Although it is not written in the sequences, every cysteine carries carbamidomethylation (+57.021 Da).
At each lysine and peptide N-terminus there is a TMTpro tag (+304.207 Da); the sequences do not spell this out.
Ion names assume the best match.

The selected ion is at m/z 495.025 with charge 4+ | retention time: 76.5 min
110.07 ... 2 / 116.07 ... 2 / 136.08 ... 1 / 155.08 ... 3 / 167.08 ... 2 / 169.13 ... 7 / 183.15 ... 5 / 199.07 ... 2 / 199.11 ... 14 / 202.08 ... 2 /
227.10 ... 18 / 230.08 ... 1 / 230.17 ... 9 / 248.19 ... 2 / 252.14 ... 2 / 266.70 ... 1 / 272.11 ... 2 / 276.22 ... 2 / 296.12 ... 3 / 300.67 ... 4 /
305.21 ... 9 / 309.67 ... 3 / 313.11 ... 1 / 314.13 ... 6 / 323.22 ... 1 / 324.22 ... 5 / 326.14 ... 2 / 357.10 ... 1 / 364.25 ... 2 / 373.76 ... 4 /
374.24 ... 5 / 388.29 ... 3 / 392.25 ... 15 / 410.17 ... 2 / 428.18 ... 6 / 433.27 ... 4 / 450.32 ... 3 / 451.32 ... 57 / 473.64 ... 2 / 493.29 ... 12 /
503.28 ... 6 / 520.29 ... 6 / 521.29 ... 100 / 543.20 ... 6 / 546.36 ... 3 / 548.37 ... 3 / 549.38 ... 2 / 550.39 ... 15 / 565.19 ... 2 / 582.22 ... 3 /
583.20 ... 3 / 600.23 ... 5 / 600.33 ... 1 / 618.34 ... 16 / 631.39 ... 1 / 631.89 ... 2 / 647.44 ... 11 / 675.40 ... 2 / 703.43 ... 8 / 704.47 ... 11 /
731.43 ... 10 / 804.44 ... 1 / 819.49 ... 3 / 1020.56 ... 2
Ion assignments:
mz,ion
451.32,y1 +K
550.39,y2 +V
647.44,y3 +P
324.22,y3^2+
704.47,y4 +G
819.49,y5 +D
1020.56,y7 +SN
392.25,b1 +S
521.29,b2 +E
618.34,b3 +P
731.43,b4 +I
503.28,b2-18
600.33,b3-18
364.25,a1
493.29,a2
703.43,a4
155.08,int GP
199.11,int EP-28
202.08,int SN
227.10,int EP
230.08,int ND
296.12,int PES-18
314.13,int PES
428.18,int PESN
543.20,int PESND
600.23,int PESNDG
305.21,whole tag
Call: SEPIPESNDGPVK
Estimated confidence: near certain, 99%
Not ruled out: none in contention
Mods: only the fixed ones
Elemental formula: C74[13C]14H143N17[15N]4O29
Bonds covered: 10 of 12
Measured neutral mass: 1976.071 Da

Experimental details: Taxon: Homo sapiens. Digested with trypsin. Fragmentation was carried out by HCD, with Orbitrap Exploris 480 as the instrument.